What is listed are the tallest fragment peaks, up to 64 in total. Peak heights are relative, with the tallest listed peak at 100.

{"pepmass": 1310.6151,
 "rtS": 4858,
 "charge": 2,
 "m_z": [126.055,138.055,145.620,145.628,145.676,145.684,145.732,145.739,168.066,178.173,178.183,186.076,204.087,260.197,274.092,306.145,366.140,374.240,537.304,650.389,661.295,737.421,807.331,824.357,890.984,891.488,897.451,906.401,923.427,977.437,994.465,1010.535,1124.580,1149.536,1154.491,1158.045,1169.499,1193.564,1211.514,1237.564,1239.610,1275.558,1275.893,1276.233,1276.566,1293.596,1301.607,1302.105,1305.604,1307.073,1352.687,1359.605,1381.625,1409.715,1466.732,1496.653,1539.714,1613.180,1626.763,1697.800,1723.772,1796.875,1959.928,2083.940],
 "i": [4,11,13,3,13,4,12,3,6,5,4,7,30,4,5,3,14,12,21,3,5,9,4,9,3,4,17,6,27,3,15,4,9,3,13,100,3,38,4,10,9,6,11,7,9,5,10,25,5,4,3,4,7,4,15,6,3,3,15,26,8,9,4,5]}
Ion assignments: y2 = 260.20, y3 = 374.24, y4 = 537.30, y5 = 650.39, y6 = 737.42, y7 = 897.45, y8 = 1010.54, y9 = 1124.58, y10 = 1239.61, y11 = 1352.69, y12 = 1409.72, y13 = 1466.73, y14 = 1626.76, y15 = 1697.80, y16 = 1796.88, y17 = 1959.93, y21(2+) = 1158.05, y22(2+) = 1193.56, b3 = 306.15, b7 = 661.30, b8 = 824.36, b9 = 923.43, b10 = 994.47, b11 = 1154.49, b12 = 1211.51, b14 = 1381.63, b15 = 1496.65, b17 = 1723.77, b20 = 2083.94, y21-NH3(2+) = 1149.54, b8-NH3 = 807.33, b9-NH3 = 906.40, b10-NH3 = 977.44, precursor-H2O(2+) = 1301.61, precursor-NH3(2+) = 1302.11
Best match: AYAPSGNYVAC(cam)GGLDNIC(cam)SIYNLK
Conf.: confident
Mods: carbamidomethylation on C11 and carbamidomethylation on C18 | Monoisotopic mass: 2619.2098 Da | Bond coverage: 18 of 23 | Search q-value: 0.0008 | Neutral mass: 2619.216 Da | Order taken from the database: A1-Y2, P4-N7, L23-K24

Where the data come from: Sample details: organism: Mus musculus; material: brain; treatment: untreated; extract: MAX glycopeptide enrichment. The proteins underwent trypsin digestion. The measurements used Orbitrap Fusion Lumos as the mass spectrometer and HCD for fragmentation.